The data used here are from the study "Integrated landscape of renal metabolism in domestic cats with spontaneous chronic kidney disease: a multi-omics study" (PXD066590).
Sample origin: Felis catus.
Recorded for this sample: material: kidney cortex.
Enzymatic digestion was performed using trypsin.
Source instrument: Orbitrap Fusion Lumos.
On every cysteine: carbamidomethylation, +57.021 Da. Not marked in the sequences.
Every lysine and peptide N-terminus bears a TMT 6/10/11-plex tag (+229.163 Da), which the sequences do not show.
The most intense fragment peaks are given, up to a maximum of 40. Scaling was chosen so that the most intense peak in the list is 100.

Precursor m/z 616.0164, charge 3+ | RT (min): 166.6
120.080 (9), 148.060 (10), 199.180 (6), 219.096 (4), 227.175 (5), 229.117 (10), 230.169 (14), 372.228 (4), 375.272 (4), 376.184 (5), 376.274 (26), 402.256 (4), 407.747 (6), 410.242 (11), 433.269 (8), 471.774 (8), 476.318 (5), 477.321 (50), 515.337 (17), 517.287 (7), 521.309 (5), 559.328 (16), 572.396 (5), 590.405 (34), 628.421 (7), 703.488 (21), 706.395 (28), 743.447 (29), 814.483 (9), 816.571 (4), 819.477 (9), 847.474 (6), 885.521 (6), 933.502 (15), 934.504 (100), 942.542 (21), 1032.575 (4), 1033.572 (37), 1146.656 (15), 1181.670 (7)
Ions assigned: y(1) = 148.060; y(2) = 219.096; b(2) = 402.256; b(3) = 515.337; b(4) = 628.421; b(5) = 743.447; b(6) = 814.483; b(7) = 885.521; b(8) = 942.542; b(11)-H2O = 1181.670; intact tag = 230.169
Peptide call: TALLDAAGVASLLTTAE (prob. 0.99)
Formula: C78[13C]4H141N18[15N]O28 | Theoretical neutral mass: 1845.0298 Da | Cleavages seen: 9 of 16 | Organism: Felis catus | Observed mass: 1845.027 Da | Peptide ends: one end was not made by the enzyme